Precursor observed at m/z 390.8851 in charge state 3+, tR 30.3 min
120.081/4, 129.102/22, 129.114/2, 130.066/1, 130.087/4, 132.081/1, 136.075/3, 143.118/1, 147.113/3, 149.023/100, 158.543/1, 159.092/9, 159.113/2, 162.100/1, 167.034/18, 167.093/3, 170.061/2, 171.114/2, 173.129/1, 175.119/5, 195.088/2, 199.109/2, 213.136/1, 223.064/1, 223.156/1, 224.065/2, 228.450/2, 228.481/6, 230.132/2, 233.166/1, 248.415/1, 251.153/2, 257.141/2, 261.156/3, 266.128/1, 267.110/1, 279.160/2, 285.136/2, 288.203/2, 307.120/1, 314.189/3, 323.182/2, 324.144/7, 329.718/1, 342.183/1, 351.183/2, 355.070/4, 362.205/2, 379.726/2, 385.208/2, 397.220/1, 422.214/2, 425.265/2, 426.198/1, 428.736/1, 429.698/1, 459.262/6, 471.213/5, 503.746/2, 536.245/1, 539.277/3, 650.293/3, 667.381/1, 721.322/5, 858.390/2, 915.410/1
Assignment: WHFIKPTNK
Posterior probability: 99%
PTMs: none
Precursor error: -0.9 ppm
Observed mass: 1169.633 Da
Order taken from the database: W1-H2, I4-K5
Ions assigned:
m/z 120.081: F immonium
m/z 129.102: y1-18
m/z 130.087: y1-17
m/z 147.113: y1
m/z 159.092: W immonium
m/z 230.132: y4^2
m/z 261.156: y2
m/z 324.144: b2
m/z 362.205: y3
m/z 385.208: precursor-17^3
m/z 459.262: y4
m/z 471.213: b3

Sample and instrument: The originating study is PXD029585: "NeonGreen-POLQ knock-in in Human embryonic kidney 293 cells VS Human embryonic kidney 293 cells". Sampled organism(s): Homo sapiens. Sample conditions: strain: HEK-293T; material: nuclear extract; extract: mNeonGreen-Trap immunoprecipitation. The proteins were cleaved with trypsin. Run on Orbitrap Exploris 480, fragmented with HCD.